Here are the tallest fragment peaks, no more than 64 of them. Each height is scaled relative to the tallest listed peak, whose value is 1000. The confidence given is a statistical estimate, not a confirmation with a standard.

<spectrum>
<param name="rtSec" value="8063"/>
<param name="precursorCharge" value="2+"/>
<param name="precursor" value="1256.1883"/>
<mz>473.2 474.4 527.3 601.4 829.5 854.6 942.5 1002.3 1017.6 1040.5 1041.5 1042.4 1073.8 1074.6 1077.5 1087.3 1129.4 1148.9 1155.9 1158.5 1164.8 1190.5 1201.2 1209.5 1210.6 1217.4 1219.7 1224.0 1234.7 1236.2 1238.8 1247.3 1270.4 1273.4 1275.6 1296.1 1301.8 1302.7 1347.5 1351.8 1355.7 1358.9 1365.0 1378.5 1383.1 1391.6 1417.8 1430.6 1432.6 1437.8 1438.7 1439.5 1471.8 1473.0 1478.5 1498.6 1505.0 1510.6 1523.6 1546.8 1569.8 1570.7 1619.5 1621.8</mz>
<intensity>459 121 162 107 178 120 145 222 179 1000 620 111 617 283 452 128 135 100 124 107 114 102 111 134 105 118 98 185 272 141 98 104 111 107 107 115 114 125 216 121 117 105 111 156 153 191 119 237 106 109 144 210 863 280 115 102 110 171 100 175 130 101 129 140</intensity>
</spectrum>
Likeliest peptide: [TMT6plex]-EPAPETADGPYLVIVEQPK[TMT6plex]
Conf.: 0.99
Elemental formula: C109[13C]8H185N23[15N]2O35
Monoisotopic mass: 2510.3674 Da
Precursor mass error: -2.1 ppm
Intensity explained: 39%
Protein match: Nuclear factor NF-kappa-B p100 subunit (NFKB2, Q00653)
Protein positions: 29-47
Order not fixed by the main ion series: P2-A3, P4-D8, G9-V13, V15-E16, P18-K19
Fragment annotation:
y2	473.2
y3	601.4
y5	829.5
y6	942.5
y11	1471.8
y18++	1077.5
b3	527.3
b8	1040.5
b13	1569.8
precursor-H2O++	1247.3
y2 isotope	474.4
b8 isotope	1041.5
y11 isotope	1473.0
b13 isotope	1570.7

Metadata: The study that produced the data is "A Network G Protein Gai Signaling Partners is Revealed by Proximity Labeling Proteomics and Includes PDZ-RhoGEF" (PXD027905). Sample source (organism): Homo sapiens. Digestion enzyme: trypsin. Acquisition: CID on Orbitrap Fusion. Fragments were measured at unit resolution, so match them within 0.5 m/z.